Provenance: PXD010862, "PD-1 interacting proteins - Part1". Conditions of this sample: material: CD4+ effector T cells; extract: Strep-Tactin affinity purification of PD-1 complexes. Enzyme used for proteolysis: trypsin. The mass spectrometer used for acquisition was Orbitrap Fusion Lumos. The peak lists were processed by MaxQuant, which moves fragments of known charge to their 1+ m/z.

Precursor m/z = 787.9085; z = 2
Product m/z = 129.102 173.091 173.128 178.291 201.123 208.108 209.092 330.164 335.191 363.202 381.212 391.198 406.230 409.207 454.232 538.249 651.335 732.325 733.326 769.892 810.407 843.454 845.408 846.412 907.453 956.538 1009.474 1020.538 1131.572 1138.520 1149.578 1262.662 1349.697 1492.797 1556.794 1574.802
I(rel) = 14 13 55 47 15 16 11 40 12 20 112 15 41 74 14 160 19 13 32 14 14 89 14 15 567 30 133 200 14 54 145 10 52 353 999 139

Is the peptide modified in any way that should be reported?
Yes, it bears oxidation on M9.

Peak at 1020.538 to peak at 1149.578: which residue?
Here the gap is 129.040, a match for glutamate (E) with its residue mass of 129.043.

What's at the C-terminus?
K, lysine.

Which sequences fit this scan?
QPSIELPSM(ox)AVASTK
Estimated probability: 0.99

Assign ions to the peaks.
m/z 129.102: y1-H2O
m/z 208.108: b2-H2O
m/z 209.092: b2-NH3
m/z 330.164: internal-SIE
m/z 335.191: y3
m/z 406.230: y4
m/z 409.207: b4-NH3
m/z 454.232: y9^2
m/z 538.249: b5-NH3
m/z 651.335: b6-NH3
m/z 810.407: y8
m/z 843.454: y9-CH4SO
m/z 907.453: y9
m/z 956.538: y10-CH4SO
m/z 1020.538: y10
m/z 1131.572: y11-H2O
m/z 1149.578: y11
m/z 1262.662: y12
m/z 1349.697: y13
m/z 1574.802: precursor

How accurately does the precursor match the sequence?
The deviation from the calculated m/z of 787.9084 is +0.2 ppm.

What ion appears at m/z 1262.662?
The peak at m/z 1262.662 belongs to y12, i.e. the last 12 residues (IELPSMAVASTK), charge 1+.

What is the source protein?
Lymphocyte-specific protein 1 (Lsp1, P19973), residues 241 to 255.